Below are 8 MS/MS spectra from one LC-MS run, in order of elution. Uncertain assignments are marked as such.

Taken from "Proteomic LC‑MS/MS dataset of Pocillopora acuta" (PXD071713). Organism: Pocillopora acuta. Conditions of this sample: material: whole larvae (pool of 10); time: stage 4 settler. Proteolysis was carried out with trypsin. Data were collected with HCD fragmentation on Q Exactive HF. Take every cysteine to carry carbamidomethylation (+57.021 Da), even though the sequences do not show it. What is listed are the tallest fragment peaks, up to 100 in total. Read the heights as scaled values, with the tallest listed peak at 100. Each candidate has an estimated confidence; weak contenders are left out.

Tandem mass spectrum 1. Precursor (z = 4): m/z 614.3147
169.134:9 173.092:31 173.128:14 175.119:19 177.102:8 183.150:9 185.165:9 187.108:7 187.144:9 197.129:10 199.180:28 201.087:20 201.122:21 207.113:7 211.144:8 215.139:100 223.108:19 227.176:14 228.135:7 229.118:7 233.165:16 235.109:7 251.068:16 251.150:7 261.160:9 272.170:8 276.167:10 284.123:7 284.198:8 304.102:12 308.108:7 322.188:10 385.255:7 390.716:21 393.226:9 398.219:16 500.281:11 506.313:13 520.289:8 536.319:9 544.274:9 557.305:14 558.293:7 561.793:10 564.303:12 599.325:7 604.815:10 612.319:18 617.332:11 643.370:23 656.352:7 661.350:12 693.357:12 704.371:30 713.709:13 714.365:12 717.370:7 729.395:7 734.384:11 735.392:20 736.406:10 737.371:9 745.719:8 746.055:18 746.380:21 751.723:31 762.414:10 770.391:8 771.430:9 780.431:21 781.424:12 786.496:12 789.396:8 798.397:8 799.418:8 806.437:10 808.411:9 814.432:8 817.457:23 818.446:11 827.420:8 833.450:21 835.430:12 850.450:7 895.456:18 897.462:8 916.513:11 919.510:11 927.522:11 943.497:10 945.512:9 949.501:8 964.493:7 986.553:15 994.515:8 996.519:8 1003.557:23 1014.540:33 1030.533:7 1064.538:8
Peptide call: AENGDVFRDLLTGAVDHHIAFR as its M+1 isotope
Conf.: 90%
Competing matches: AEN(deam)GDVFRDLLTGAVDHHIAFR (prob. 10%)
The extra dalton could be deamidation or an isotope peak.
PTMs: none | Matched intensity: 21% | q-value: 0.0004 | Order not fixed by the main ion series: A1-E2, G4-L11, G13-A14
Fragment matches under the best match: 175.119 (y1) | 322.188 (y2) | 393.226 (y3) | 506.313 (y4) | 643.370 (y5) | 780.431 (y6) | 390.716 (y6++) | 895.456 (y7) | 994.515 (y8) | 561.793 (y10++) | 612.319 (y11++) | 713.709 (y19+++) | 751.723 (y20+++) | 201.087 (b2) | 173.092 (a2) | 228.135 (internal GAV)

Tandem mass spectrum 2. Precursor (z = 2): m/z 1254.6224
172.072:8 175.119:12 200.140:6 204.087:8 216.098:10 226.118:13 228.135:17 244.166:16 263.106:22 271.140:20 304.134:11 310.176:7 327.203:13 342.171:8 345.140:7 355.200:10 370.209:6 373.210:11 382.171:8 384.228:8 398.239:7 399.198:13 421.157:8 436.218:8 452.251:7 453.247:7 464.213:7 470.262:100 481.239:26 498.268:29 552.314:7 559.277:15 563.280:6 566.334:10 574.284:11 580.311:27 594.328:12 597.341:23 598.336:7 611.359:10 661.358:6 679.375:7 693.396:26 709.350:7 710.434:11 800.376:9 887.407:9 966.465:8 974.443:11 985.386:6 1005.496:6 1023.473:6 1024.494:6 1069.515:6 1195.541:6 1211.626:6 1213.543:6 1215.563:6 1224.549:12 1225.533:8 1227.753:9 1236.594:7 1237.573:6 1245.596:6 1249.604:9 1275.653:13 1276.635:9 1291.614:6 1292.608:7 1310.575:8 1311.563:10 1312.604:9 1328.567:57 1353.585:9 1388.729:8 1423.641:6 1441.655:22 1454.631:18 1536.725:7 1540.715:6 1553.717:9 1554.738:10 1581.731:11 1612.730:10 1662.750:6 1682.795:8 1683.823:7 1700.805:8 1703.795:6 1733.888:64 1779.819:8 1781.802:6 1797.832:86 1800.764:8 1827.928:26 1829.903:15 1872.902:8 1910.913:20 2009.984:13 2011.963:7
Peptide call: GNVQVVLPFVTESYSSSQDPPEK as its M+1 isotope
Conf.: 98%
Competing matches: n/a
PTMs: none | Matched intensity: 44% | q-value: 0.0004 | Order not fixed by the main ion series: G1-N2, P8-F9, S13-Y14, S17-D19, P21-K23
Fragment matches: 373.210 (y3) | 470.262 (y4) | 800.376 (y7) | 887.407 (y8) | 974.443 (y9) | 1224.549 (y11) | 1353.585 (y12) | 1454.631 (y13) | 1553.717 (y14) | 1797.832 (y16) | 1910.913 (y17) | 2009.984 (y18) | 1005.496 (y18++) | 172.072 (b2) | 271.140 (b3) | 399.198 (b4) | 498.268 (b5) | 597.341 (b6) | 355.200 (y3-H2O) | 452.251 (y4-H2O) | 1779.819 (y16-H2O) | 382.171 (b4-NH3) | 481.239 (b5-NH3) | 580.311 (b6-NH3) | 693.396 (b7-NH3) | 1245.596 (parent-NH3++) | 200.140 (internal VQ-CO) | 216.098 (internal SQ) | 228.135 (internal VQ) | 327.203 (internal VQV)

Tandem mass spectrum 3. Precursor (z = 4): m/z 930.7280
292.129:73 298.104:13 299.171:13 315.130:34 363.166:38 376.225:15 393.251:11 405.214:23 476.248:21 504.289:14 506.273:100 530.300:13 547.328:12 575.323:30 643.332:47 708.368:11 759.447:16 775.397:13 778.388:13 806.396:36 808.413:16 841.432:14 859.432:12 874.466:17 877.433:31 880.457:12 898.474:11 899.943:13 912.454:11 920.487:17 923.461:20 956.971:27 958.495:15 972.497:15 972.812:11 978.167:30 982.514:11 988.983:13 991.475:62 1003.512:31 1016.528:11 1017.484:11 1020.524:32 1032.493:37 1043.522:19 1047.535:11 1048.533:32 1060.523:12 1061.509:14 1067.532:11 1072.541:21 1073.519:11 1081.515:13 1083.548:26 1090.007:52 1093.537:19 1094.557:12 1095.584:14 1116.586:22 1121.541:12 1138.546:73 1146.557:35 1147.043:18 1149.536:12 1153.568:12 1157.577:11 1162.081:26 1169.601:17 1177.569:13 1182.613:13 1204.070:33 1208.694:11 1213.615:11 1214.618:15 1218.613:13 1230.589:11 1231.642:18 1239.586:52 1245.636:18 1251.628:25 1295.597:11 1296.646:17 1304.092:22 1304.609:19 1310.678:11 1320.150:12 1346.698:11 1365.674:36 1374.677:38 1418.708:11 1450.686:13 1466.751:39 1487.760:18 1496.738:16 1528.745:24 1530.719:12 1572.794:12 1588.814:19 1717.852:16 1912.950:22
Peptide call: VLYQAPNPGSVGVIHTTAPSSLYNLFNAYHPAYR as its M+2 isotope
Conf.: 95%
Competing matches: n/a
PTMs: none | Matched intensity: 40% | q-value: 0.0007 | Order not fixed by the main ion series: V1-Y3, P6-N7, P8-V11, G12-V13, T16-A18, P19-L22, P31-R34
Fragment matches: 506.273 (y4) | 643.332 (y5) | 806.396 (y6) | 877.433 (y7) | 991.475 (y8) | 1138.546 (y9) | 1251.628 (y10) | 1365.674 (y11) | 1528.745 (y12) | 1912.950 (y16) | 956.971 (y16++) | 1093.537 (y19++) | 1162.081 (y20++) | 1218.613 (y21++) | 1296.646 (y23++) | 1466.751 (y27++) | 978.167 (y27+++) | 1048.533 (y29+++) | 376.225 (b3) | 504.289 (b4) | 575.323 (b5) | 1095.584 (b22++) | 899.943 (y15-NH3++) | 1153.568 (y20-NH3++) | 923.461 (b9-NH3) | 547.328 (a5) | 363.166 (internal YQA) | 405.214 (internal LYQ)

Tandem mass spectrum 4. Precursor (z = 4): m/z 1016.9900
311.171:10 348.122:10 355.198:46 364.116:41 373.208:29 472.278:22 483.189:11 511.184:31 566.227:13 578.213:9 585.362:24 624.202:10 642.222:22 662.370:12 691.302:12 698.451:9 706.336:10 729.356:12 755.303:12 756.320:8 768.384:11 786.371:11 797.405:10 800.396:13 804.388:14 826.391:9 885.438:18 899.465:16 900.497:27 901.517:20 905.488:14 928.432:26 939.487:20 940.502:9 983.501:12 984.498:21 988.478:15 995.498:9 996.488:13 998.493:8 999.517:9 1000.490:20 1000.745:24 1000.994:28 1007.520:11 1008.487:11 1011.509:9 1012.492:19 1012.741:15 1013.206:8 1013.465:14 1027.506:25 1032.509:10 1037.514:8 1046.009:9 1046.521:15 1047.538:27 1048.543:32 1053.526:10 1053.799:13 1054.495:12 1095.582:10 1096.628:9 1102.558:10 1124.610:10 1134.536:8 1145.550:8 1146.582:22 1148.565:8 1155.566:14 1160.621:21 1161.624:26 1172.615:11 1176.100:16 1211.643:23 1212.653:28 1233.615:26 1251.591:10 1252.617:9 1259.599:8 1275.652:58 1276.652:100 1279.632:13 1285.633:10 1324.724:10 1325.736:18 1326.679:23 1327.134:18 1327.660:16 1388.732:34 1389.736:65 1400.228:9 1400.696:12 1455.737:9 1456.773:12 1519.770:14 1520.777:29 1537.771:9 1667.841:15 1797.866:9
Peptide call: NPVTHLKDPDM(ox)FWDFITLRPETTHQVCFLFADR as its M+2 isotope
Conf.: 85%
Competing matches: n/a
PTMs: oxidation on M11 | Matched intensity: 18% | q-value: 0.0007 | Order not fixed by the main ion series: N1-V3, T4-L6, K7-D8, P9-F12, L18-H24, C27-R33
Fragment matches: 928.432 (y7) | 1027.506 (y8) | 1155.566 (y9) | 995.498 (y16++) | 1046.009 (y17++) | 1102.558 (y18++) | 1176.100 (y19++) | 1233.615 (y20++) | 1326.679 (y21++) | 1134.536 (y27+++) | 1251.591 (y30+++) | 311.171 (b3) | 662.370 (b6) | 905.488 (b8) | 706.336 (b12++) | 1037.514 (y17-NH3++) | 1327.134 (b22-NH3++) | 1000.490 (parent-CH4SO++++) | 1000.745 (parent-CH4SO++++ isotope) | 1000.994 (parent-CH4SO++++ 2nd isotope)

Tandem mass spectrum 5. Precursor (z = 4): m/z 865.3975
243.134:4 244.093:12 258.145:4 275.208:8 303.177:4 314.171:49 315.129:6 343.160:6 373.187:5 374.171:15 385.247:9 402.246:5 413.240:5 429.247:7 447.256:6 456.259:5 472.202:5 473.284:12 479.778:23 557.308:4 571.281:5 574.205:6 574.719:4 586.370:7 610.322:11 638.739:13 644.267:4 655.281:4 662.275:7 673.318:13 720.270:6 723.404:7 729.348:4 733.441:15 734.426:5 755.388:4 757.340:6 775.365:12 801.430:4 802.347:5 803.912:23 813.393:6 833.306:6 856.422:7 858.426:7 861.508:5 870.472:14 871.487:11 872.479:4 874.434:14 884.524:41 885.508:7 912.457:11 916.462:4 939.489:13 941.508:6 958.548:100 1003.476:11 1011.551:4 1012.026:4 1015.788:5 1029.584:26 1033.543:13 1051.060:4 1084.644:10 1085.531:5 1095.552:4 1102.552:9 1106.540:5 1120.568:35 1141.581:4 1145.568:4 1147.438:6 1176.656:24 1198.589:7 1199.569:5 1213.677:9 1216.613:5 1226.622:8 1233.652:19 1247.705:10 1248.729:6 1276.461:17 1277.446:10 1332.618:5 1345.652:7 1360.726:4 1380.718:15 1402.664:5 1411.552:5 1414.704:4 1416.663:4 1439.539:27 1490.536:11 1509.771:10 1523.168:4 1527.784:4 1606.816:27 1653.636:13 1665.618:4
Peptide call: VVDVPQYEHFDDDEYPEFLSYFLYGDKK as its M+1 isotope
Conf.: 85%
Competing matches: VVDVPQ(deam)YEHFDDDEYPEFLSYFLYGDKK (prob. 5%)
The extra dalton could be deamidation or an isotope peak.
PTMs: none | Matched intensity: 29% | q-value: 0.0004 | Order not fixed by the main ion series: V1-D3, P5-Y15, G25-D26
Fragment matches under the best match: 275.208 (y2) | 447.256 (y4) | 610.322 (y5) | 723.404 (y6) | 870.472 (y7) | 1033.543 (y8) | 1120.568 (y9) | 1233.652 (y10) | 1380.718 (y11) | 1509.771 (y12) | 755.388 (y12++) | 1606.816 (y13) | 803.912 (y13++) | 1523.168 (y24++) | 1015.788 (y24+++) | 314.171 (b3) | 413.240 (b4) | 429.247 (y4-H2O) | 1102.552 (y9-H2O) | 385.247 (a4) | 374.171 (internal PEF) | 655.281 (internal PQYEH) | 802.347 (internal PQYEHF)

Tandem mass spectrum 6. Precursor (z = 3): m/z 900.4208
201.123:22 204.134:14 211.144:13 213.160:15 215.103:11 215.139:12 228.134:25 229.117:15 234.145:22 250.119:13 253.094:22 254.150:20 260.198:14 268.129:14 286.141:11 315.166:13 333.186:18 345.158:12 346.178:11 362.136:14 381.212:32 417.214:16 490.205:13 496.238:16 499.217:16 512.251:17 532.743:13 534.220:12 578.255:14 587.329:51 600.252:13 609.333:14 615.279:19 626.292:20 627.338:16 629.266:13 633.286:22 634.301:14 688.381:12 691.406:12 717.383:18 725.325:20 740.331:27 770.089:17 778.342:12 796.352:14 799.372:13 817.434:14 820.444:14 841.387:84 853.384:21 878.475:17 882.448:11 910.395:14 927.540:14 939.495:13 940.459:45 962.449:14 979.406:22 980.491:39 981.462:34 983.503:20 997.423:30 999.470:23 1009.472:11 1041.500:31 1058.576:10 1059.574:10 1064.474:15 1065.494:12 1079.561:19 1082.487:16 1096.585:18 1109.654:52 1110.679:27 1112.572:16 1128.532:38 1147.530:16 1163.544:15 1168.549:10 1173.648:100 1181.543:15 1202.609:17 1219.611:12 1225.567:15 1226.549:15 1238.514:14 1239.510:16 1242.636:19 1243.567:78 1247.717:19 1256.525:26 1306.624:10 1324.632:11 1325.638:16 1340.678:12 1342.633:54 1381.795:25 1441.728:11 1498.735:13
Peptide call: DHPDLFQQTVQ(deam)M(ox)YVYEELIEGK
Conf.: 60%
Competing matches: DHPDLFQQTVQM(ox)YVYEELIEGK as its M+1 isotope (prob. 30%)
The extra dalton could be deamidation or an isotope peak.
Fragment matches under the best match: 204.134 (y2) | 688.381 (y6) | 817.434 (y7) | 980.491 (y8) | 1079.561 (y9) | 1242.636 (y10) | 253.094 (b2) | 578.255 (b5) | 725.325 (b6) | 853.384 (b7) | 1082.487 (b9) | 1181.543 (b10) | 315.166 (y3-H2O) | 1064.474 (b9-H2O) | 532.743 (b9-H2O++) | 1163.544 (b10-H2O) | 997.423 (b16-H2O++)

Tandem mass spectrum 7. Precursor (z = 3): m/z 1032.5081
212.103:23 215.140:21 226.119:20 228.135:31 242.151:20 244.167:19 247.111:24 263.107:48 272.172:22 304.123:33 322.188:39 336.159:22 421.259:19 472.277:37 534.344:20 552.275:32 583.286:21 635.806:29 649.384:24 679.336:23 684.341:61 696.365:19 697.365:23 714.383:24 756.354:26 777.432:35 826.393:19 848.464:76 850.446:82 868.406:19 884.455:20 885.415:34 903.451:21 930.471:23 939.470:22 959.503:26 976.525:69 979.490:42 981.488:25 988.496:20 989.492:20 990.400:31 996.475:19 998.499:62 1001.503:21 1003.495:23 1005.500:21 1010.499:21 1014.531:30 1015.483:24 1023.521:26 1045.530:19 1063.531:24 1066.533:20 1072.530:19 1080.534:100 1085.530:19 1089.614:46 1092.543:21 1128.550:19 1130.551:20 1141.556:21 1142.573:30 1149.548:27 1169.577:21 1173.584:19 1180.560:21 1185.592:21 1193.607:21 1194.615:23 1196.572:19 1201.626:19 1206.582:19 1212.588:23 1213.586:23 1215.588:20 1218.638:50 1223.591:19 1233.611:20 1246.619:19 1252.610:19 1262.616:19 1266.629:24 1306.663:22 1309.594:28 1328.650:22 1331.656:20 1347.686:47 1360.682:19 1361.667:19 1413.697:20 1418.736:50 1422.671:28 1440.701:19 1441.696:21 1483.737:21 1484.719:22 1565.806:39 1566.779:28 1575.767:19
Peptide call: NPGPLDYQISQGSTAFAEELQAQDLVFR as its M+1 isotope
Conf.: 99%
Competing matches: n/a
PTMs: none | Matched intensity: 31% | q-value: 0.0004 | Order not fixed by the main ion series: N1-P2, P4-Y7, G12-A15, Q23-D24, F27-R28
Fragment matches: 322.188 (y2) | 421.259 (y3) | 534.344 (y4) | 777.432 (y6) | 848.464 (y7) | 976.525 (y8) | 1089.614 (y9) | 1218.638 (y10) | 1347.686 (y11) | 1418.736 (y12) | 1565.806 (y13) | 1005.500 (y18++) | 1169.577 (y21++) | 1413.697 (y25++) | 212.103 (b2) | 885.415 (b8) | 998.499 (b9) | 1085.530 (b10) | 1213.586 (b11) | 959.503 (y8-NH3) | 1201.626 (y10-NH3) | 1196.572 (b11-NH3) | 1252.610 (b12-H2O) | 1440.701 (b14-H2O) | 1185.592 (a11) | 1441.696 (b14-H2O isotope)

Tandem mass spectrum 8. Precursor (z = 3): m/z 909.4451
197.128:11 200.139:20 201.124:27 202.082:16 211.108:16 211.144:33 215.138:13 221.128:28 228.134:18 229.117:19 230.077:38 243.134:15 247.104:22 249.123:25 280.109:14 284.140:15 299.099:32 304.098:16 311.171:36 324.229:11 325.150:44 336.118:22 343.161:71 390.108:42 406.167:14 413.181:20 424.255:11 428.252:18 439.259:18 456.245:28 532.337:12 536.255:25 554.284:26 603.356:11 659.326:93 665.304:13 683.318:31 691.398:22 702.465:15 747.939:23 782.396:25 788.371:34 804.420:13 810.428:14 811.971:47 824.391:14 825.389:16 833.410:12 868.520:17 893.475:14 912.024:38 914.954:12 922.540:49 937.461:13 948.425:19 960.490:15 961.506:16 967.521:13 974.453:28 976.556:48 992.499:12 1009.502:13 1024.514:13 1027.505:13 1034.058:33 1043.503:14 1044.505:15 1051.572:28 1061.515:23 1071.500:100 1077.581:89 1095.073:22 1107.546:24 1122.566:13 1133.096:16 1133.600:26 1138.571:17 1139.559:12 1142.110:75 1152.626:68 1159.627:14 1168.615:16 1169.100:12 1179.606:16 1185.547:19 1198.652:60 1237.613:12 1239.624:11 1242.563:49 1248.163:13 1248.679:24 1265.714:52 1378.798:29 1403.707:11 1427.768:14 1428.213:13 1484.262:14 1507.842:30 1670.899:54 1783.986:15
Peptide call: DNCFGANYIYELLTEGYGLSGLKK as its M+1 isotope
Conf.: 99%
Competing matches: n/a
PTMs: only the fixed ones | Matched intensity: 20% | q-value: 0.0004 | Order not fixed by the main ion series: D1-N2, G5-Y8, G16-L19, S20-K24
Fragment matches: 532.337 (y5) | 922.540 (y9) | 1051.572 (y10) | 1152.626 (y11) | 1265.714 (y12) | 1378.798 (y13) | 1507.842 (y14) | 1670.899 (y15) | 1783.986 (y16) | 1095.073 (y20++) | 1168.615 (y21++) | 230.077 (b2) | 390.108 (b3) | 424.255 (y8-H2O++) | 1248.679 (y12-NH3) | 1239.624 (y22-H2O++) | 202.082 (a2)